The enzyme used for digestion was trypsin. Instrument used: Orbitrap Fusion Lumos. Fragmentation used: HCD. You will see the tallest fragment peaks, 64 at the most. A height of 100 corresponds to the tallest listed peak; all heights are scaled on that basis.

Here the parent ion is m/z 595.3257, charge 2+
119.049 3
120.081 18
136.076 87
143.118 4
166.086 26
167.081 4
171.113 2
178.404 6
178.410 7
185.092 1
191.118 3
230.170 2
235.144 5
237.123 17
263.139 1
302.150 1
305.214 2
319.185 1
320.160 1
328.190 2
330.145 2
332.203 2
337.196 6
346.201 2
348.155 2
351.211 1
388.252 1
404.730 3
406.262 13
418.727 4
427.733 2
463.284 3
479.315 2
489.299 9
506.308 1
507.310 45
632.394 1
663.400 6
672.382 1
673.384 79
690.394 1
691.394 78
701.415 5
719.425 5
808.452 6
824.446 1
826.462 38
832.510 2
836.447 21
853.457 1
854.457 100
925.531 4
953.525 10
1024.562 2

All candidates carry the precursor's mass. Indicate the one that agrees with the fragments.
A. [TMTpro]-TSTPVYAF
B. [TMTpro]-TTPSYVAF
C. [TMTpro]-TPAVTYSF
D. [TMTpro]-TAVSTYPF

B, [TMTpro]-TTPSYVAF.

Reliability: 99%
Fragment assignments: 120.081 imm(F) | 136.076 imm(Y) | 143.118 internal VA-CO | 166.086 y1 | 167.081 internal PS-H2O | 171.113 internal VA | 185.092 internal PS | 235.144 internal YV-CO | 237.123 y2 | 263.139 internal YV | 305.214 tag ion | 330.145 internal PSY-H2O | 348.155 internal PSY | 406.262 b1 | 479.315 a2 | 489.299 b2-H2O | 507.310 b2 | 663.400 a4 | 673.384 b4-H2O | 691.394 b4 | 826.462 a5 | 836.447 b5-H2O | 854.457 b5 | 925.531 a6 | 953.525 b6 | 1024.562 b7